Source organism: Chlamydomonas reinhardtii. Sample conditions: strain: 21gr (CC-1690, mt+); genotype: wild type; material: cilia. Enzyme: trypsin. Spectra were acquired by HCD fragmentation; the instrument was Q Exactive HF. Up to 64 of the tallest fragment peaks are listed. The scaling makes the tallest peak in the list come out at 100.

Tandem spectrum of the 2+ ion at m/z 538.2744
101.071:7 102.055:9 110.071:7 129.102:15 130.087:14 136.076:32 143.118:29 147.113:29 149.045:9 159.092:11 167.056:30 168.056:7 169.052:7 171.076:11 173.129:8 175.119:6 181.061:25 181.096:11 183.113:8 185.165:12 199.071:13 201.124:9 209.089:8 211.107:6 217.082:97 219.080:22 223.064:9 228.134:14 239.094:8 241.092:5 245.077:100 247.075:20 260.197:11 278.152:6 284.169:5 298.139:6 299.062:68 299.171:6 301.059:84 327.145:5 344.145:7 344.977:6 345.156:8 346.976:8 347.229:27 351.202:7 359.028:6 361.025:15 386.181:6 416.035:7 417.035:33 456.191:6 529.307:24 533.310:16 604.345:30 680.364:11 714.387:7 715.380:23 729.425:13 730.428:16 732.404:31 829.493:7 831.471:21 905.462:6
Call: DEVQAWSIK, probability 0.99
Modified residues: none
Monoisotopic mass: 1074.5346 Da
Intensity explained: 43%
Bond coverage: 7 of 8
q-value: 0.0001
Source protein: Dynein gamma chain, flagellar outer arm (ODA2, Q39575)
Location: 1446-1454
Residues the ladder does not order: D1-E2
Fragment matches:
b2 245.08
a2 217.08
y6 732.40
y5 604.35
y1 147.11
y3 347.23
y6-NH3 715.38
y7 831.47
y4 533.31
y1-H2O 129.10
y1-NH3 130.09
immonium W 159.09
y2 260.20
immonium E 102.06
internal AWS 345.16
immonium Q 101.07
b3 344.15
y6-H2O 714.39
internal QAW 386.18
internal VQA 299.17
internal AWS-H2O 327.15